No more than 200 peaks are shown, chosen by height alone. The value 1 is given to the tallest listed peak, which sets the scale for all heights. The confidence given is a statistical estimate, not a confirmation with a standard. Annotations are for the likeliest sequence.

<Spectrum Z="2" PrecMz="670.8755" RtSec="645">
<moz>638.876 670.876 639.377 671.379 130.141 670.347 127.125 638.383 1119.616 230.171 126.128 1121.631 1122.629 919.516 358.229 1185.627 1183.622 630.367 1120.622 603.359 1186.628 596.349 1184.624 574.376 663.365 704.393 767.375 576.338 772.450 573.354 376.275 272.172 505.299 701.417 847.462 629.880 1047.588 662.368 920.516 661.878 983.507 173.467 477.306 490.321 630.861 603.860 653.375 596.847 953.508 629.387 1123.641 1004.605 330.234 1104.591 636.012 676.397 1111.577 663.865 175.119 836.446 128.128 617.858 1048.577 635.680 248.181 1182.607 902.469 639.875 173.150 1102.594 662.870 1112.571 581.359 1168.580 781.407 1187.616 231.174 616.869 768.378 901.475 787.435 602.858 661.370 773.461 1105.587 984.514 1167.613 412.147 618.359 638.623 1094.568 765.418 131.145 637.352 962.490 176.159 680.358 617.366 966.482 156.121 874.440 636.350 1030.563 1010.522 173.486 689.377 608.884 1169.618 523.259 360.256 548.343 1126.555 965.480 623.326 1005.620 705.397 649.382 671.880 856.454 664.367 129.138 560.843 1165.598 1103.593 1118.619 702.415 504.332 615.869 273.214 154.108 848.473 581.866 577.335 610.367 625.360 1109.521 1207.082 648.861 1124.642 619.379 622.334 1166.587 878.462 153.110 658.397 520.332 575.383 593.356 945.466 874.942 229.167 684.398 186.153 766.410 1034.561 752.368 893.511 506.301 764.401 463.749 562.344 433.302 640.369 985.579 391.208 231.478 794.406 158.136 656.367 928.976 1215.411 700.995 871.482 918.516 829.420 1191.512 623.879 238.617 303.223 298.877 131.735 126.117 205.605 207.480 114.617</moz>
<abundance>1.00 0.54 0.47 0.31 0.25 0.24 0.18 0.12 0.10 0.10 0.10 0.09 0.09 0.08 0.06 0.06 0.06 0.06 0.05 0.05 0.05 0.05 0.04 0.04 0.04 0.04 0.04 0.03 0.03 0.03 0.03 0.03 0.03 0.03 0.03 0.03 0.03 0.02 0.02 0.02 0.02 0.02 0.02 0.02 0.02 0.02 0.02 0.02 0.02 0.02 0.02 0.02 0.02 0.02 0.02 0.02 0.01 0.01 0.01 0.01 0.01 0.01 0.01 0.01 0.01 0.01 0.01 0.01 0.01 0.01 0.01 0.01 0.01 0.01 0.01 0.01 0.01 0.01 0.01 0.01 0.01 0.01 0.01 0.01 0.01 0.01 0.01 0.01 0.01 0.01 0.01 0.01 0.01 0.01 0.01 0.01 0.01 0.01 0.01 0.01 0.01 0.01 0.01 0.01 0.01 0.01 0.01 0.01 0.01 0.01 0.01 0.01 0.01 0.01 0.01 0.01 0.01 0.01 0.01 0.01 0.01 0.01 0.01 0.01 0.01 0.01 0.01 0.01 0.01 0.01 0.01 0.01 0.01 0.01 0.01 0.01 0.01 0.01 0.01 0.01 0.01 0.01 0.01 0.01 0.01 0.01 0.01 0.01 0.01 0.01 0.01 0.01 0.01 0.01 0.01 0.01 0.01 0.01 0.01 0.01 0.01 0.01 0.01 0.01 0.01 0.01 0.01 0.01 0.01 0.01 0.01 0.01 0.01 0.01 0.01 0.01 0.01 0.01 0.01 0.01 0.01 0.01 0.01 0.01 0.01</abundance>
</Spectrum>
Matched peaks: [(126.117, "reporter ion"), (126.128, "reporter ion"), (127.125, "reporter ion"), (128.128, "reporter ion"), (129.138, "reporter ion"), (130.141, "reporter ion"), (131.145, "reporter ion"), (230.171, "intact tag"), (231.174, "intact tag iso1"), (330.234, "a1+"), (358.229, "b1+"), (376.275, "y1+"), (477.306, "a2+"), (490.321, "y2+"), (505.299, "b2+"), (506.301, "b2+ iso1"), (548.343, "a3+"), (573.354, "y3-CH4SO+"), (576.338, "b3+"), (577.335, "b3+ iso1"), (637.352, "y3+"), (638.876, "parent-CH4SO++"), (639.377, "parent-CH4SO++ iso1"), (639.875, "parent-CH4SO++ iso2"), (661.878, "parent-H2O++"), (662.368, "parent-NH3++"), (662.870, "parent-NH3++ iso1"), (670.876, "parent++"), (671.379, "parent++ iso1"), (671.880, "parent++ iso2"), (676.397, "a4+"), (701.417, "y4-CH4SO+"), (702.415, "y4-CH4SO+ iso1"), (704.393, "b4+"), (705.397, "b4+ iso1"), (765.418, "y4+"), (772.450, "y5-CH4SO+"), (787.435, "b5-CH4SO+"), (836.446, "y5+"), (901.475, "b6-CH4SO+"), (919.516, "y6-CH4SO+"), (920.516, "y6-CH4SO+ iso1"), (965.480, "b6+"), (966.482, "y6-NH3+"), (983.507, "y6+"), (984.514, "y6+ iso1")]
Matches:
* (tmt)-QFAQM(ox)NK(tmt) - 0.90
Precursor mass error: +3.0 ppm; Share of listed intensity explained: 62%; Backbone bonds with an ion: 6 of 6; Source protein: Calcium-dependent protein kinase (CrCDPK1, A8IHF4); Position in protein: 306-312; Protein's organism: Chlamydomonas reinhardtii; Neutral mass: 1339.736 Da; Order not shown by the fragments: none

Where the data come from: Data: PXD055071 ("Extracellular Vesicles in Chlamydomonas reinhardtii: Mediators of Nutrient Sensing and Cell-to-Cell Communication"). Organism: Chlamydomonas reinhardtii. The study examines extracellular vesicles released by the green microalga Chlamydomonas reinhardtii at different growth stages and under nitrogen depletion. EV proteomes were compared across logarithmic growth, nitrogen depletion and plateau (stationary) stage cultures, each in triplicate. Sample conditions: material: extracellular vesicles from culture medium. The digesting enzyme was trypsin. Acquisition details: instrument Orbitrap Fusion, fragmentation HCD.